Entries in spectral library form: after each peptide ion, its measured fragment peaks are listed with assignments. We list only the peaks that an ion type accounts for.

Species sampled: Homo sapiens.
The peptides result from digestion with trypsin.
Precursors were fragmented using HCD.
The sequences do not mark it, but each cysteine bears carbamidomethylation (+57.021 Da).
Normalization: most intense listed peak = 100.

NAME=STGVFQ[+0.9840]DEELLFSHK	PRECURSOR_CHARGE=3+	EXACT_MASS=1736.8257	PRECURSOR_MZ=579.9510
          mass  Abundance (%)     annotation
        110.07              7          Imm-H
        120.08             82          Imm-F
        129.10             42         y1-H2O
        147.11             11             y1
        161.09             98             a2
        171.08             38         b2-H2O
        189.09             93             b2
        225.10             17        int(SH)
        228.10             58         b3-H2O
        245.08              9 int(Q[+0.9840]D)
        246.11             23             b3
        249.12             32 int(FQ[+0.9840]-CO)
        266.16             17         y2-H2O
        277.12             39 int(FQ[+0.9840])
        284.17             20             y2
        304.17             15       int(GVF)
        317.18             45             a4
        345.18              9             b4
        353.19              7         y3-H2O
        371.21             58             y3
        392.15             20 int(FQ[+0.9840]D)
        500.26             18         y4-H2O
        518.27            100             y4
        631.36             69             y5
        697.34             27         y11^2+
        697.84             39     y11^2+ M+1
        744.44             33             y6
        775.38             31         y13^2+
        873.49             25             y7
       1002.52             19             y8
       1117.56             38             y9
       1246.59             19            y10
//
Chance of being right: 0.99